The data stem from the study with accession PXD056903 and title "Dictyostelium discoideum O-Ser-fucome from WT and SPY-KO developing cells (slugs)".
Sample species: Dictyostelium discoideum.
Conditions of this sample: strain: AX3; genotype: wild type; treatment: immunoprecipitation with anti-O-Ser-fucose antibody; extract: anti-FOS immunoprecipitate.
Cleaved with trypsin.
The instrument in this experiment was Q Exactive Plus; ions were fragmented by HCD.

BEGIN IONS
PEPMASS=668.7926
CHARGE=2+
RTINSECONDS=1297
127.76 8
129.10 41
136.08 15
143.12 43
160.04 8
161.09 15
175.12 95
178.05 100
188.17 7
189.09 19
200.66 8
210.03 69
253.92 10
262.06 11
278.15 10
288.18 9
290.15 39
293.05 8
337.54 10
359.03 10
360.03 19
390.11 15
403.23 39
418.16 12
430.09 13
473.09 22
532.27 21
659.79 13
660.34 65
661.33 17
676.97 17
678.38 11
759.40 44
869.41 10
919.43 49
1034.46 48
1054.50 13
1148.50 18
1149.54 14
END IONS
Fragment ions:
* 175.12 = y1 +R
* 290.15 = y2 +D
* 403.23 = y3 +L
* 532.27 = y4 +E
* 660.34 = y5 +Q
* 759.40 = y6 +V
* 919.43 = y7 +C(cam)
* 1034.46 = y8 +D
* 1148.50 = y9 +N
* 189.09 = b2 +TS
* 418.16 = b4 +ND
* 161.09 = a2
* 659.79 = parent-18^2+
* 390.11 = int(NDC(cam))
Peptide matches:
  TSNDC(cam)VQELDR, firm
Calculated monoisotopic mass: 1335.5725 Da
Precursor error: -1.4 ppm
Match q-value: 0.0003
From protein: Protein psiM (psiM, Q54P69)
Precursor neutral mass: 1335.571 Da